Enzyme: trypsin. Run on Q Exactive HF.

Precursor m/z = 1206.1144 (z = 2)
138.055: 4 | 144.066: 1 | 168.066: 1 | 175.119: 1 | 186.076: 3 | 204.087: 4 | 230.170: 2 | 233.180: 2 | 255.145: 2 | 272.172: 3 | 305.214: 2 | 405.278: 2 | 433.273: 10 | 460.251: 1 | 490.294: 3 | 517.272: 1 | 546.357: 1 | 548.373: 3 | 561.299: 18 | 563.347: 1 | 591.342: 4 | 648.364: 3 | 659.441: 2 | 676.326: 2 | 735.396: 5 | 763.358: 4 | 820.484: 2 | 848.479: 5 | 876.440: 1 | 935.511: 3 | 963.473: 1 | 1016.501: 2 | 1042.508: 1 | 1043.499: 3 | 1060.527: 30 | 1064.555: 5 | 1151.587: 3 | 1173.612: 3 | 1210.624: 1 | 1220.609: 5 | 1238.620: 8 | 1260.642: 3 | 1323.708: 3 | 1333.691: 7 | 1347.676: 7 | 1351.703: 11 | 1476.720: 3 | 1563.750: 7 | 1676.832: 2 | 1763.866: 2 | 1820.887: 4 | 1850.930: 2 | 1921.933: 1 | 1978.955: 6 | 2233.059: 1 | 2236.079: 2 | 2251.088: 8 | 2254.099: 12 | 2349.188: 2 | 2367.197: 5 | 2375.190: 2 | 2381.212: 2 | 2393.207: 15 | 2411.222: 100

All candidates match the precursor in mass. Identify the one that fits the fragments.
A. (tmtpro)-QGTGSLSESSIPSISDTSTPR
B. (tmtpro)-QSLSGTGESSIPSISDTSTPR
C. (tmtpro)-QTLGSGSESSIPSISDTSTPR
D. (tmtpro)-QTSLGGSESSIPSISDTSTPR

Pick A, (tmtpro)-QGTGSLSESSIPSISDTSTPR. In terms of matched b and y ions, the counts are 31 for A, 21 for B, 23 for C and 23 for D.

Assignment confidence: 0.99
Peak labels: 175.119 [y1+] | 272.172 [y2+] | 460.251 [y4+] | 561.299 [y5+] | 676.326 [y6+] | 763.358 [y7+] | 876.440 [y8+] | 963.473 [y9+] | 1060.527 [y10+] | 1173.612 [y11+] | 1260.642 [y12+] | 1347.676 [y13+] | 1476.720 [y14+] | 1563.750 [y15+] | 1676.832 [y16+] | 1763.866 [y17+] | 1820.887 [y18+] | 1921.933 [y19+] | 1978.955 [y20+] | 433.273 [b1+] | 490.294 [b2+] | 591.342 [b3+] | 648.364 [b4+] | 735.396 [b5+] | 848.479 [b6+] | 935.511 [b7+] | 1064.555 [b8+] | 1151.587 [b9+] | 1238.620 [b10+] | 1351.703 [b11+] | 1850.930 [b16+] | 255.145 [y2-NH3+] | 1042.508 [y10-H2O+] | 1043.499 [y10-NH3+] | 1220.609 [b10-H2O+] | 1333.691 [b11-H2O+] | 405.278 [a1+] | 563.347 [a3+] | 820.484 [a6+] | 1210.624 [a10+] | 1323.708 [a11+] | 2411.222 [precursor+] | 305.214 [cleaved tag]